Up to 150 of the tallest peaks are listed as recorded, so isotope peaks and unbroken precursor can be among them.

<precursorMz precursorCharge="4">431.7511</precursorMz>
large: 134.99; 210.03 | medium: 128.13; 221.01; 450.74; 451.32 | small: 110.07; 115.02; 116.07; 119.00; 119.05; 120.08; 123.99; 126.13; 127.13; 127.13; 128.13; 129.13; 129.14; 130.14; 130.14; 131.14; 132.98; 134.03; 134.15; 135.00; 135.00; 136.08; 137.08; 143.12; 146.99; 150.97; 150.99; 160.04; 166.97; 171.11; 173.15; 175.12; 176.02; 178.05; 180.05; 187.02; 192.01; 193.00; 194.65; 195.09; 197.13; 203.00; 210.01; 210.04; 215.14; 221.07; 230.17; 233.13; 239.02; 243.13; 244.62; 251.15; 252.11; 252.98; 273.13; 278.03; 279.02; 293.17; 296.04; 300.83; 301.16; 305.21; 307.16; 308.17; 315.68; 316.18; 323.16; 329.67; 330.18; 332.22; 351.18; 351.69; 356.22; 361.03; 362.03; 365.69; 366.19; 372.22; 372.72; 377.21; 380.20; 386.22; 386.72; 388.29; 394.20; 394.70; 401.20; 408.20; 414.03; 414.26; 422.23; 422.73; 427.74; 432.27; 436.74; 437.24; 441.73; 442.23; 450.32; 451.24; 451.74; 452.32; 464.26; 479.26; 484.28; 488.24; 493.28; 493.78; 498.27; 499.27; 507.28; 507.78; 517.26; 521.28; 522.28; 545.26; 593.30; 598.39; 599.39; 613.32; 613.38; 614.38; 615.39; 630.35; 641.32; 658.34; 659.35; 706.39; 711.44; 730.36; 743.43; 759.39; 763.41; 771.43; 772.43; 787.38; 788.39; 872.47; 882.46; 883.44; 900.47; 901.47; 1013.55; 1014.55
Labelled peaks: {"451.32": "y1", "614.38": "y2", "711.44": "y3", "356.22": "y3++", "171.11": "b2", "308.17": "b3", "521.28": "b5", "658.34": "b6", "329.67": "b6++", "771.43": "b7", "386.22": "b7++", "900.47": "b8", "450.74": "b8++", "300.83": "b8+++", "1013.55": "b9", "507.28": "b9++", "641.32": "b6-NH3", "377.21": "b7-H2O++", "882.46": "b8-H2O", "883.44": "b8-NH3", "441.73": "b8-H2O++", "498.27": "b9-H2O++", "143.12": "a2", "630.35": "a6", "743.43": "a7", "872.47": "a8", "351.18": "int(HNV)", "408.20": "int(GHNV)", "464.26": "int(NVHL)", "479.26": "int(VHLE)", "488.24": "int(HNVH)", "110.07": "imm(H)", "136.08": "imm(Y)", "305.21": "tag ion", "126.13": "tag reporter", "127.13": "tag reporter", "127.13": "tag reporter", "128.13": "tag reporter", "128.13": "tag reporter", "129.13": "tag reporter", "129.14": "tag reporter", "130.14": "tag reporter", "130.14": "tag reporter", "131.14": "tag reporter", "134.15": "tag reporter", "137.08": "imm(Y) isotope", "330.18": "b6++ isotope", "386.72": "b7++ isotope", "451.24": "b8++ isotope", "451.74": "b8++ 2nd isotope", "452.32": "y1 isotope", "507.78": "b9++ isotope", "522.28": "b5 isotope", "615.39": "y2 isotope", "659.35": "b6 isotope", "772.43": "b7 isotope", "901.47": "b8 isotope", "1014.55": "b9 isotope"}
Best hit: IGHNVHLELPYK[+304.2071]
Reliability: firm
Monoisotopic mass: 1722.9742 Da
Mass error: +0.6 ppm
Intensity explained: 37%
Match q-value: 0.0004
Measured neutral mass: 1722.975 Da
Order not fixed by the main ion series: I1-G2, N4-V5

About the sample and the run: Organisms in this study: Acyrthosiphon pisum and Mus musculus. Protease: trypsin. How were the ions fragmented? By HCD.